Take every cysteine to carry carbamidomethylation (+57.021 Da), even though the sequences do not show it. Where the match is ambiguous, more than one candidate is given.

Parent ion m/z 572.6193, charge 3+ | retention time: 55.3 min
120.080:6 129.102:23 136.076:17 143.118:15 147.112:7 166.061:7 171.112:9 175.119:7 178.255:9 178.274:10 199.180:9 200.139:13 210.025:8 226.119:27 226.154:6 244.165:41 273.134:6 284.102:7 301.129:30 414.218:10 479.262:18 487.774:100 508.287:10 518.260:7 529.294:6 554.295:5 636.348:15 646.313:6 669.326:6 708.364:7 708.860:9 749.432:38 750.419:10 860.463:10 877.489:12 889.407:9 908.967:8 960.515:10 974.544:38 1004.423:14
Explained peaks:
immonium F: 120.080
y1-H2O: 129.102
immonium Y: 136.076
y1: 147.112
y2-H2O: 226.154
y2: 244.165
a2: 273.134
b2: 301.129
b3: 414.218
y13^3+: 518.260
y4: 554.295
b11-H2O^2+: 646.313
y5: 669.326
y12^2+: 708.364
y12^2+ 13C: 708.860
y7: 889.407
y8: 1004.423
Candidates:
1. YHIGIKN[Deamidated]GYDFYPK | 98%
Elemental formula: C83H114N18O22
Monoisotopic mass: 1714.8355 Da
Backbone bonds with an ion: 9 of 13
Measured neutral mass: 1714.836 Da

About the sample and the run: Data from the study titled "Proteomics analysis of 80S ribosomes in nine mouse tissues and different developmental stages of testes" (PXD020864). Material from Mus musculus was analysed. Cleaved with trypsin. Instrument used: Orbitrap Fusion Lumos. Fragmentation used: HCD.